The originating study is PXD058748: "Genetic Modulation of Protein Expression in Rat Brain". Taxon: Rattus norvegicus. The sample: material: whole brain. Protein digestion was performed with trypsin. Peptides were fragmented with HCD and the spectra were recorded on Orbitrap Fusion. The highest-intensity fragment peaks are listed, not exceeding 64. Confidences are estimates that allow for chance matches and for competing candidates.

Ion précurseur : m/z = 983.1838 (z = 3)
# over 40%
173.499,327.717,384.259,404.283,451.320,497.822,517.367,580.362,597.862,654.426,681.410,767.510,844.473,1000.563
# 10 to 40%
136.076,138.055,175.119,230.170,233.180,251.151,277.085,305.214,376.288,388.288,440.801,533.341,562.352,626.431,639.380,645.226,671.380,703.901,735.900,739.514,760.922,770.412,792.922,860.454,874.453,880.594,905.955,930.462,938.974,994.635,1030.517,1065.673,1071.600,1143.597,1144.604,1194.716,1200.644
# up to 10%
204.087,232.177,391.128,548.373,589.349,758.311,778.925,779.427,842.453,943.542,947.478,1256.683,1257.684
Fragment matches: 451.32 = y1; 580.36 = y2; 681.41 = y3; 844.47 = y4; 943.54 = y5; 1000.56 = y6; 1071.60 = y7; 1200.64 = y8; 404.28 = b1; 517.37 = b2; 654.43 = b3; 327.72 = b3^2; 767.51 = b4; 384.26 = b4^2; 880.59 = b5; 440.80 = b5^2; 994.64 = b6; 497.82 = b6^2; 1065.67 = b7; 533.34 = b7^2; 1194.72 = b8; 597.86 = b8^2; 671.38 = b9^2; 735.90 = b10^2; 792.92 = b11^2; 874.45 = b12^2; 938.97 = b13^2; 562.35 = y2-H2O; 589.35 = b8-NH3^2; 930.46 = b13-NH3^2; 376.29 = a1; 626.43 = a3; 739.51 = a4; 251.15 = int IH; 277.09 = int EM(ox); 391.13 = int M(ox)EN; 136.08 = immonium Y; 305.21 = cleaved tag
Assignment: (tmtpro)-VIHIINAEM(ox)ENYEAGVYTEK(tmtpro), confident, 99%
Formula: C119[13C]14H209N27[15N]4O41S | Precursor error: +0.1 ppm | Cleavages seen: 19 of 19 | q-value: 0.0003 | Source protein: Catenin alpha-2 (Ctnna2, A0ABK0LFY4) | Position in protein: 563-582 | Residues whose order the peaks leave open: none